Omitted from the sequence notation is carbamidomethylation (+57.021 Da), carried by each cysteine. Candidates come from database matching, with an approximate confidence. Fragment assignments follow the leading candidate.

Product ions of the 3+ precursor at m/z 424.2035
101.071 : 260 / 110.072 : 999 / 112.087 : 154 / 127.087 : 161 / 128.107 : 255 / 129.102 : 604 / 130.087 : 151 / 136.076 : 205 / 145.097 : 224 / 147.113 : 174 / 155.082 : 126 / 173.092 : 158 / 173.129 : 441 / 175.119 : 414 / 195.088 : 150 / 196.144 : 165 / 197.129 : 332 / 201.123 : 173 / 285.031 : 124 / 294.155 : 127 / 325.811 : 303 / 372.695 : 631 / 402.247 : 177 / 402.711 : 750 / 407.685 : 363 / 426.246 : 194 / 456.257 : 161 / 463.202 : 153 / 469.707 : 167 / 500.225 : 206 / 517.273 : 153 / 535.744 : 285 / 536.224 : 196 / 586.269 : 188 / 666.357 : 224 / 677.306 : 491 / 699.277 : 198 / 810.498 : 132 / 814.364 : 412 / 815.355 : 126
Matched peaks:
- y1, 175.12
- y3, 402.25
- y4, 517.27
- y5, 677.31
- y6, 814.36
- y6^2, 407.69
- y8^2, 500.23
- y9^2, 535.74
- y10^2, 586.27
- b2, 201.12
- y7-17^2, 463.20
- a2, 173.13
- internal-TA-28, 145.10
- internal-TA-18, 155.08
- internal-TA, 173.09
- immonium Q, 101.07
- immonium H, 110.07
- immonium R-17, 112.09
Matches: {"VTAGQHCDNLR": "99%"}
Calculated mass: 1269.5884 Da
Precursor error: +0.2 ppm
Explained intensity: 49%
Bond coverage: 8 of 10
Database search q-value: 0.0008
Measured neutral mass: 1269.589 Da
Residues the ladder does not order: G4-Q5, N9-L10

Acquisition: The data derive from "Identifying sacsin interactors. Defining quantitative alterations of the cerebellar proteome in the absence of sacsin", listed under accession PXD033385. Organisms in this study: Homo sapiens and Mus musculus. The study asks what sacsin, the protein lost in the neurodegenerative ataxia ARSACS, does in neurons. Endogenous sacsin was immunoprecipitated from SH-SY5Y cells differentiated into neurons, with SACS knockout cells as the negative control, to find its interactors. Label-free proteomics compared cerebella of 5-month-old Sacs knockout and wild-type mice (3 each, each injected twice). Recorded for this sample: strain: SH-SY5Y; material: SH-SY5Y cells differentiated into neurons; genotype: wild type; treatment: anti-sacsin immunoprecipitation; extract: sacsin immunoprecipitation eluate; method: Q Exactive HF. Peptides were produced with trypsin as the protease. Fragmentation technique: HCD.